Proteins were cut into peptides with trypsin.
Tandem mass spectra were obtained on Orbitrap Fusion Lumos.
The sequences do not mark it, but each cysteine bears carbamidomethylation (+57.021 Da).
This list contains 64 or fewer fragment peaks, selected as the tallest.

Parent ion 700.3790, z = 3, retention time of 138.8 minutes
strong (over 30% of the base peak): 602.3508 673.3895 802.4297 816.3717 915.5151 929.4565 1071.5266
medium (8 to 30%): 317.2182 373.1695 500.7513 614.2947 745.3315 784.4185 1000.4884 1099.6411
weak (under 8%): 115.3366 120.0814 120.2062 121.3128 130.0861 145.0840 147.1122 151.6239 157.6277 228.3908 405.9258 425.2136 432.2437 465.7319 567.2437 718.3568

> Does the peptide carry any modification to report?
No modifications to list.

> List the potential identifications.
PAANPYMALAAILEAGLDGIK
ID confidence: 99%

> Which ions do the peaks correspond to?
y1-NH3 (130.0861), y1 (147.1122), y3 (317.2182), y4 (432.2437), y6 (602.3508), b6 (614.2947), y7 (673.3895), b7 (745.3315), y8-H2O (784.4185), y8 (802.4297), b8 (816.3717), y9 (915.5151), b9 (929.4565), b10 (1000.4884), b11 (1071.5266), y11 (1099.6411)

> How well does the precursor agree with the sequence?
m/z (calc) = 700.3784; error = +0.9 ppm.

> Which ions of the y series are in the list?
y1, y3, y4, y6, y7, y8, y9 and y11.